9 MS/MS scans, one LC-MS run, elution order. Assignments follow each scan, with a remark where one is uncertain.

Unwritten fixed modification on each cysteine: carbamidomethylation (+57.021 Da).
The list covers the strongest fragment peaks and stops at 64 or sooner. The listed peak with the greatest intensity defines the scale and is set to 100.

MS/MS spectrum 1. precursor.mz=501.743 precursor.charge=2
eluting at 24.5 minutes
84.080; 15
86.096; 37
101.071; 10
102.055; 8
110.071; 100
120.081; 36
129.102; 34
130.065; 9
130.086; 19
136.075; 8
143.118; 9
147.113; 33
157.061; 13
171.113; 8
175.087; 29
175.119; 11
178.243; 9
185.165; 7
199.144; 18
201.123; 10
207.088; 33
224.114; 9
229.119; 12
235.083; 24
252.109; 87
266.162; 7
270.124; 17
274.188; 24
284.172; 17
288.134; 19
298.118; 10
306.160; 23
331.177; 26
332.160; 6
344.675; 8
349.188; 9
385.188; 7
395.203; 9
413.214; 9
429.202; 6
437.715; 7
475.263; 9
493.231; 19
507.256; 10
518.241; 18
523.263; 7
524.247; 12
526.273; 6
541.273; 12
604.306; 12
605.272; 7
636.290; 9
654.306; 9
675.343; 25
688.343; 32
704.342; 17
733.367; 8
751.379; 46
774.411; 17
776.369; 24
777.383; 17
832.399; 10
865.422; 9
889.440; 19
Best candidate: HNPFSAW[+15.9949]K
Probability correct: 0.90
Runners-up: none
Chemical formula: C47H63N13O12 | Explained intensity: 45% | Bond coverage: 5 of 7
Marked peaks:
K-NH3 immonium: 84.08
H immonium: 110.07
F immonium: 120.08
y1-H2O: 129.10
y1-NH3: 130.09
y1: 147.11
a2: 224.11
b2-NH3: 235.08
b2: 252.11
y2-H2O: 331.18
y2-NH3: 332.16
y2: 349.19
p-NH3 2+: 493.23
y4: 507.26
internal PFSAW[+15.9949]: 605.27
b6-H2O: 636.29
b6: 654.31
y6-H2O: 733.37
y6: 751.38
y7: 865.42

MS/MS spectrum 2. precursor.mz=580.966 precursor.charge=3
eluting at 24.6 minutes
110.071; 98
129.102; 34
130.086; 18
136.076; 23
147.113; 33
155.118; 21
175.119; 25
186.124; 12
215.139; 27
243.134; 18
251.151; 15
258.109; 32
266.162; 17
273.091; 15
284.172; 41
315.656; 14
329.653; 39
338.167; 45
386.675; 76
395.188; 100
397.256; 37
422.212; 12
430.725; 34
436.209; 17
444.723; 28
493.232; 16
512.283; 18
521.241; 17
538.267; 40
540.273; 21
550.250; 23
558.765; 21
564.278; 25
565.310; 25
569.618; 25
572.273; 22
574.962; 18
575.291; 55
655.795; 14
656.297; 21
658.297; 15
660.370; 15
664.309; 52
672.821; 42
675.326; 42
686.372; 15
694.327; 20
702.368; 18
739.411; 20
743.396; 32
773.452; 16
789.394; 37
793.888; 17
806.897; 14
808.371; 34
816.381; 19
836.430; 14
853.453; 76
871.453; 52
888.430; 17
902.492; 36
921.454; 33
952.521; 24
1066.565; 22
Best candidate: [+26.0157]-KGYYHNVNNLDLHK
Probability correct: 0.85
Runners-up: none
Explained intensity: 63% | Bond coverage: 11 of 13
Marked peaks:
H immonium: 110.07
y1-H2O: 129.10
y1-NH3: 130.09
Y immonium: 136.08
y1: 147.11
b1: 155.12
internal LH: 251.15
y2-H2O: 266.16
y2: 284.17
b5-NH3 2+: 329.65
b5 2+: 338.17
b6-NH3 2+: 386.68
b6 2+: 395.19
y3: 397.26
b7-NH3 2+: 436.21
b7 2+: 444.72
b8-NH3 2+: 493.23
y4: 512.28
b4-NH3: 521.24
b4: 538.27
b9-NH3 2+: 550.25
b9 2+: 558.77
p-H2O 3+: 574.96
p-NH3 3+: 575.29
b5-NH3: 658.30
b11-NH3 2+: 664.31
b11 2+: 672.82
b5: 675.33
y6: 739.41
y13 2+: 793.89
y7-NH3: 836.43
y7: 853.45
b7: 888.43
y8: 952.52
y9: 1066.57

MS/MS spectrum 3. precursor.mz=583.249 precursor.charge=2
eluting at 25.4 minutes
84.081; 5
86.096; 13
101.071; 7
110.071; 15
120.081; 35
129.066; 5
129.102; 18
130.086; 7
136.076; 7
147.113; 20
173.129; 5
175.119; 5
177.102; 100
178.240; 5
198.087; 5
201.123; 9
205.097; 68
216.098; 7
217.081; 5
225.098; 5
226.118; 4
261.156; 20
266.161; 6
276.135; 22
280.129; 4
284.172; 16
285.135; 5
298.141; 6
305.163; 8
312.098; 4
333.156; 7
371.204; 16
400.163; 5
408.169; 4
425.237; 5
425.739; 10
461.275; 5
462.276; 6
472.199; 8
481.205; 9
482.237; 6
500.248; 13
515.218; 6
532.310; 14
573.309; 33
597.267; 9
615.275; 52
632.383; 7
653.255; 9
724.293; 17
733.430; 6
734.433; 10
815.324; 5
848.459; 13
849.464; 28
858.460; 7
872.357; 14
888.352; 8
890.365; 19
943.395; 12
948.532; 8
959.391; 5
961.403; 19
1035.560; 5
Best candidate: GFAGW[+31.9898]DESHK
Probability correct: 0.90
Runners-up: none
Chemical formula: C51H68N14O18 | Explained intensity: 63% | Bond coverage: 8 of 9
Marked peaks:
K-NH3 immonium: 84.08
internal AG-CO: 101.07
H immonium: 110.07
F immonium: 120.08
internal AG: 129.07
y1-H2O: 129.10
y1-NH3: 130.09
y1: 147.11
a2: 177.10
b2: 205.10
internal ES: 217.08
internal SH: 225.10
y2-H2O: 266.16
b3: 276.14
y2: 284.17
a4: 305.16
b4: 333.16
y3: 371.20
y6-H2O 2+: 408.17
y8-H2O 2+: 472.20
y8 2+: 481.21
y4-H2O: 482.24
y4: 500.25
y5-H2O: 597.27
y5: 615.28
y7-H2O: 872.36
y7: 890.37
y8-H2O: 943.40
y8: 961.40

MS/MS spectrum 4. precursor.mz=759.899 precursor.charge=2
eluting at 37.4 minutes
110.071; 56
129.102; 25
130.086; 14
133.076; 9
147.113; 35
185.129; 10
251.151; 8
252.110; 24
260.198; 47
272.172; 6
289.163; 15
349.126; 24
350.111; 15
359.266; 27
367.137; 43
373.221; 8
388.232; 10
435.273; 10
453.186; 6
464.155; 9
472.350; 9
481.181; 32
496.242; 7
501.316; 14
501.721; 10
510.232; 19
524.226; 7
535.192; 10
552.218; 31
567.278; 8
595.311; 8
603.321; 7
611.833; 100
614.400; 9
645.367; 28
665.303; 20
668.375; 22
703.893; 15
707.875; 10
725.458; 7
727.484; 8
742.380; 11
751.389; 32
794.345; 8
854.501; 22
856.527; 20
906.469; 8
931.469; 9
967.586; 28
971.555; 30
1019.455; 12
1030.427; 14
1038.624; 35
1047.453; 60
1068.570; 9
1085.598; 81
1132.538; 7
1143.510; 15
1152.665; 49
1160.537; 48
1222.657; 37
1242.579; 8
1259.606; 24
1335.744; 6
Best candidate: DNHNALEN[-17.0265]GVIVLK
Probability correct: 0.70
Runners-up: none
Marked peaks:
H immonium: 110.07
y1-H2O: 129.10
y1-NH3: 130.09
y1: 147.11
internal AL: 185.13
internal NH: 252.11
y2: 260.20
b3-H2O: 349.13
b3-NH3: 350.11
y3: 359.27
b3: 367.14
a4: 453.19
b4-NH3: 464.16
y4: 472.35
b4: 481.18
b10 2+: 524.23
b5-NH3: 535.19
b5: 552.22
y12 2+: 645.37
b6: 665.30
y7: 725.46
p-NH3 2+: 751.39
b7: 794.35
y8: 854.50
y9: 967.59
a10: 1019.46
b10-NH3: 1030.43
y10: 1038.62
b10: 1047.45
a11: 1132.54
b11-NH3: 1143.51
y11: 1152.67
b11: 1160.54
b12-NH3: 1242.58
b12: 1259.61

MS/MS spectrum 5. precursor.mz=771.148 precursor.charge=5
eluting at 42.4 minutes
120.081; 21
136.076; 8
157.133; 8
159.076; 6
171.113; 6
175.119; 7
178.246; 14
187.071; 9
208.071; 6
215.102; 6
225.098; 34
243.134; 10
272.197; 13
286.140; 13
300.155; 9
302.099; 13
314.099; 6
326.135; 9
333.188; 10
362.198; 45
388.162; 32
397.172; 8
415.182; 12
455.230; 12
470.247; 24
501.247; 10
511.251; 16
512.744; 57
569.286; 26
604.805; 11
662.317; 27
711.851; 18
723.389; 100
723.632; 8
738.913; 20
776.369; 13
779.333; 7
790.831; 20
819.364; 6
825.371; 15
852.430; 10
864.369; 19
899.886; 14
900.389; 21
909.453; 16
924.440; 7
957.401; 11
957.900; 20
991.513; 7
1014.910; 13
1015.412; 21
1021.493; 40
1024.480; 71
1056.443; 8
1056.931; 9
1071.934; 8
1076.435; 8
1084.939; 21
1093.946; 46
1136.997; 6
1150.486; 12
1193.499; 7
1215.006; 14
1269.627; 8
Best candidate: SHYIYDNYHLNCFADDTGLEVDALN[+0.9840]GEPGVHSAR as its M+1 isotope
Probability correct: 0.90
Runners-up: none
Chemical formula: C167H240N46O58S | Explained intensity: 81% | Bond coverage: 24 of 33
Marked peaks:
F immonium: 120.08
Y immonium: 136.08
internal TG: 159.08
internal GL: 171.11
y1: 175.12
internal AD: 187.07
internal VD: 215.10
b2: 225.10
internal LE: 243.13
internal VDA: 286.14
internal GLE: 300.16
internal ADD: 302.10
y3: 333.19
y7 2+: 362.20
b3: 388.16
internal EVDA: 415.18
y9 2+: 455.23
y4: 470.25
b4: 501.25
y10 2+: 512.74
y11 2+: 569.29
y12 2+: 604.81
y13 2+: 662.32
y14 2+: 711.85
y7: 723.39
y15 2+: 776.37
b6: 779.33
b12 2+: 790.83
y8: 852.43
b13 2+: 864.37
b14 2+: 899.89
b14 2+ isotope: 900.39
y9: 909.45
b15 2+: 957.40
b15 2+ isotope: 957.90
b16 2+: 1014.91
b16 2+ isotope: 1015.41
y10: 1024.48
b8: 1056.44
b17-NH3 2+: 1056.93
b18-H2O 2+: 1084.94
b18 2+: 1093.95
b19 2+: 1150.49
b9: 1193.50
b20 2+: 1215.01

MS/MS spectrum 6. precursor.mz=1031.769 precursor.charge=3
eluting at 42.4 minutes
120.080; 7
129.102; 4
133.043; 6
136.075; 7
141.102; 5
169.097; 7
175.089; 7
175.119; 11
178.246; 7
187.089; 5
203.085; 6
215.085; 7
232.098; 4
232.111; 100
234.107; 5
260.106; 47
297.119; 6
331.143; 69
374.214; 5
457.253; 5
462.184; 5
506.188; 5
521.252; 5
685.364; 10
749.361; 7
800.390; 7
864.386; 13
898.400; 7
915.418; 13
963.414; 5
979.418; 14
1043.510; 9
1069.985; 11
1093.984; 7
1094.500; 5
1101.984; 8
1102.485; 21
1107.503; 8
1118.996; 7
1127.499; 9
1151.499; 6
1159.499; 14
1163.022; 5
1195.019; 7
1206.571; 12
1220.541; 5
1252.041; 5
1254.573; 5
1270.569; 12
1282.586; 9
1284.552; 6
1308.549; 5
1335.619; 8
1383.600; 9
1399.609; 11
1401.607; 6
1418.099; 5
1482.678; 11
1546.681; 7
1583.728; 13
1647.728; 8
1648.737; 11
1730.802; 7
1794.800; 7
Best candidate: CVAMENAN[+0.9840]GSTYFTFEYKDDVEM[+15.9949]AQR
Probability correct: 0.90
Runners-up: none
Chemical formula: C131H193N33O48S3 | Explained intensity: 76% | Bond coverage: 19 of 25
Marked peaks:
F immonium: 120.08
a1: 133.04
Y immonium: 136.08
internal AM-CO: 175.09
y1: 175.12
internal AM: 203.09
a2: 232.11
b2: 260.11
b3: 331.14
y3: 374.21
y4-CH4SO: 457.25
b4: 462.18
y4: 521.25
y6-CH4SO: 685.36
y6: 749.36
y7-CH4SO: 800.39
y7: 864.39
y8-CH4SO: 915.42
y8: 979.42
y9-CH4SO: 1043.51
y18-CH4SO 2+: 1069.99
y18 2+: 1101.98
y9: 1107.50
y19-CH4SO 2+: 1127.50
y19 2+: 1159.50
y20-CH4SO 2+: 1163.02
y20 2+: 1195.02
y10-CH4SO: 1206.57
y21 2+: 1252.04
y10: 1270.57
y11-CH4SO: 1335.62
y11: 1399.61
y12-CH4SO: 1482.68
y12: 1546.68
y13-CH4SO: 1583.73
y13: 1647.73
y13 isotope: 1648.74
y14-CH4SO: 1730.80
y14: 1794.80

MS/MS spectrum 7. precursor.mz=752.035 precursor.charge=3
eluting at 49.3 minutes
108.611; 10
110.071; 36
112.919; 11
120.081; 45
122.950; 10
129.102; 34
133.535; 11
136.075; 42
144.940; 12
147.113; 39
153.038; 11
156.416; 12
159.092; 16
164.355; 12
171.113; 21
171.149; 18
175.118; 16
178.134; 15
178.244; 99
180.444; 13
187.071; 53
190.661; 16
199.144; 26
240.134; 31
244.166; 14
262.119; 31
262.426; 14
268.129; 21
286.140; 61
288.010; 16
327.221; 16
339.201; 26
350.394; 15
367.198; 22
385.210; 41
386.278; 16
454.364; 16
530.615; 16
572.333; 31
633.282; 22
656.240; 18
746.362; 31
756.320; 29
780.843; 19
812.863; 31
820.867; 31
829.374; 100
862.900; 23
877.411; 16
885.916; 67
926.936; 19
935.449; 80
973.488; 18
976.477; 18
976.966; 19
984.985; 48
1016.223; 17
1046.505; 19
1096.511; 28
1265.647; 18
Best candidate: EGVVVLPSGLQYEVIAEGNDK with a calcium ion in place of two protons (+37.947 Da) (unlocalised)
Probability correct: 0.40
Runners-up: none
Marked peaks:
y1-H2O: 129.10
Y immonium: 136.08
y1: 147.11
internal GL: 171.11
internal VV-CO: 171.15
b2: 187.07
internal VV: 199.14
b3-H2O: 268.13
b3: 286.14
b4-H2O: 367.20
b4: 385.21
y6: 633.28
y7: 746.36
y14 2+: 780.84
y15-NH3 2+: 820.87
y15 2+: 829.37
y16-NH3 2+: 877.41
y16 2+: 885.92
y17-NH3 2+: 926.94
y17 2+: 935.45
y18-NH3 2+: 976.48
y18 2+: 984.99

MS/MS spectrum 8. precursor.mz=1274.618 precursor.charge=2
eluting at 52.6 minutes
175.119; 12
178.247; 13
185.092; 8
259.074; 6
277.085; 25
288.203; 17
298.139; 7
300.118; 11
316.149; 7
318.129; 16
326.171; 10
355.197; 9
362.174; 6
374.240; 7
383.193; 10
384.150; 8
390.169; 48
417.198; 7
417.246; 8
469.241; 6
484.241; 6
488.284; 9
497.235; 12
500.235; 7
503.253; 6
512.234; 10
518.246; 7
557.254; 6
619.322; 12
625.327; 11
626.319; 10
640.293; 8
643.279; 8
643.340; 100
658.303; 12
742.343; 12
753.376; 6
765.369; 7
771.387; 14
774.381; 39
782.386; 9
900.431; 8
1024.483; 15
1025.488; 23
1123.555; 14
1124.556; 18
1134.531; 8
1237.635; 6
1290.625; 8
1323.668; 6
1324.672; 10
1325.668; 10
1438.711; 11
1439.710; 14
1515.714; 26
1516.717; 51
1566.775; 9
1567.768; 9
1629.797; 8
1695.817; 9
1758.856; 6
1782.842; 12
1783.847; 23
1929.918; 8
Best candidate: M[+15.9949]EIINFSEQN[+0.9840]SIVNQYMAEIR as its M+2 isotope
Probability correct: 0.80
Runners-up: M[+15.9949]EIINFSEQNSIVN[+0.9840]QYMAEIR as its M+2 isotope (0.05)
Marked peaks (best match):
y1: 175.12
b2-H2O: 259.07
b2: 277.09
y2: 288.20
internal N[+0.9840]SI-H2O: 298.14
internal N[+0.9840]SI: 316.15
b3-CH4SO: 326.17
a3: 362.17
b3: 390.17
y3: 417.25
y4: 488.28
b4: 503.25
y5: 619.32
y6-NH3: 765.37
y6: 782.39
y8: 1024.48
y8 isotope: 1025.49
y9: 1123.56
y9 isotope: 1124.56
y11: 1323.67
y11 isotope: 1324.67
y11 2nd isotope: 1325.67
y12: 1438.71
y12 isotope: 1439.71
y13: 1566.78
y13 isotope: 1567.77
y14: 1695.82
y15: 1782.84
y15 isotope: 1783.85
y16: 1929.92

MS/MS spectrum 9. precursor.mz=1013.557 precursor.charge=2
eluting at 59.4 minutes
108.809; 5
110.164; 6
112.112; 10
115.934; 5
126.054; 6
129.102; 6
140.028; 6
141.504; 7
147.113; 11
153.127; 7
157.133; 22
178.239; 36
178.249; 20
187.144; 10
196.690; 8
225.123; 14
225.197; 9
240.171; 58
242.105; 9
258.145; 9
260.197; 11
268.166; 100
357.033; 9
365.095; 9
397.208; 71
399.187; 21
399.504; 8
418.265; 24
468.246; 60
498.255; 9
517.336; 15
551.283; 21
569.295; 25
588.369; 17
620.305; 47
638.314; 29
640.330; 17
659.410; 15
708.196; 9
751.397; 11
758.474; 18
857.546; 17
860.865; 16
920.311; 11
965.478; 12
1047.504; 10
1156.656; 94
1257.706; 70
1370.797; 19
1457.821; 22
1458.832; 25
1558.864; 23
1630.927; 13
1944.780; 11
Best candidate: [+26.0157]-IQEATSLTPSDVVAAVSALK
Probability correct: 0.85
Runners-up: none
Explained intensity: 70% | Bond coverage: 15 of 19
Marked peaks:
a1: 112.11
y1-H2O: 129.10
y1: 147.11
a2: 240.17
internal AVS: 258.15
y2: 260.20
b2: 268.17
b3: 397.21
internal PSDV: 399.19
y4: 418.27
b4: 468.25
internal PSDVV: 498.26
y5: 517.34
b5-H2O: 551.28
b5: 569.30
y6: 588.37
b6-H2O: 638.31
y7: 659.41
b7-H2O: 751.40
y8: 758.47
y9: 857.55
y12: 1156.66
y13: 1257.71
y14: 1370.80
y15: 1457.82
y15 isotope: 1458.83
y16: 1558.86

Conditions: Source organism: Prevotella intermedia ATCC 25611 = DSM 20706. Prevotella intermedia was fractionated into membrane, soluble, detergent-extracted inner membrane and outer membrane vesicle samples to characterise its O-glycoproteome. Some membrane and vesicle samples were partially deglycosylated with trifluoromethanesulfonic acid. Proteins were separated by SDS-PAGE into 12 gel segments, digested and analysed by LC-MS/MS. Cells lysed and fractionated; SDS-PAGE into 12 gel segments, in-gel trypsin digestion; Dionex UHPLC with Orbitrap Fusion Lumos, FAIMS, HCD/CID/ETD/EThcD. Experimental condition: strain: ATCC 25611. Protease for the digest: trypsin. Fragmentation by HCD; spectra measured on Orbitrap Fusion Lumos.